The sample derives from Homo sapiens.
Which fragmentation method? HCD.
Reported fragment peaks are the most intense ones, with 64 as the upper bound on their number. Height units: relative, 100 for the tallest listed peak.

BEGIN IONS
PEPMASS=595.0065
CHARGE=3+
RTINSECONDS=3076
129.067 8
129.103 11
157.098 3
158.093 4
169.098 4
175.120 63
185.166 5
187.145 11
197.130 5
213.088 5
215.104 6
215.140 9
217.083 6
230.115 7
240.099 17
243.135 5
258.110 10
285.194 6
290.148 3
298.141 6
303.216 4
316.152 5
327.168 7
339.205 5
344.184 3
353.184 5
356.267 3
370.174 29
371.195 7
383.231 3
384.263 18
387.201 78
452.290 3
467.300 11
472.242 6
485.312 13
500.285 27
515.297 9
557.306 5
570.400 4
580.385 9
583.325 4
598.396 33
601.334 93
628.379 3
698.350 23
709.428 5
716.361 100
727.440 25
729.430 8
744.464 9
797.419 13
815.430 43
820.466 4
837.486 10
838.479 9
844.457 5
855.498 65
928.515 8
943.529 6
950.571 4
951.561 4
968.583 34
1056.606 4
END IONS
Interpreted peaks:
| m/z | ion |
|---|---|
| 175.120 | y1 |
| 290.148 | y2 |
| 387.201 | y3 |
| 500.285 | y4 |
| 601.334 | y5 |
| 716.361 | y6 |
| 815.430 | y7 |
| 928.515 | y8 |
| 285.194 | b3 |
| 384.263 | b4 |
| 485.312 | b5 |
| 598.396 | b6 |
| 727.440 | b7 |
| 855.498 | b8 |
| 968.583 | b9 |
| 158.093 | y1-17 |
| 370.174 | y3-17 |
| 583.325 | y5-18 |
| 698.350 | y6-18 |
| 797.419 | y7-18 |
| 169.098 | b2-17 |
| 467.300 | b5-18 |
| 580.385 | b6-18 |
| 709.428 | b7-18 |
| 837.486 | b8-18 |
| 838.479 | b8-17 |
| 950.571 | b9-18 |
| 951.561 | b9-17 |
| 356.267 | a4 |
| 570.400 | a6 |
| 129.103 | int(GV-28) |
| 157.098 | int(GV) |
| 187.145 | int(TI-28) |
| 197.130 | int(TI-18) |
| 213.088 | int(PD) |
| 215.104 | int(VD) |
| 215.140 | int(TI) |
| 217.083 | int(DT) |
| 230.115 | int(EQ-28) |
| 240.099 | int(EQ-18) |
| 243.135 | int(IE) |
| 258.110 | int(EQ) |
| 298.141 | int(VDT-18) |
| 316.152 | int(VDT) |
| 344.184 | int(TIE) |
| 353.184 | int(IEQ-18) |
| 371.195 | int(IEQ) |
| 472.242 | int(TIEQ) |
Sequences that fit:
1. KGVVTIEQIVDTLPDR (very strong)
Modified residues: none
Theoretical neutral mass: 1781.9887 Da
Error: +5.0 ppm
Matched intensity: 91%
Bond coverage: 13 of 15
Species: Homo sapiens
Precursor neutral mass: 1781.998 Da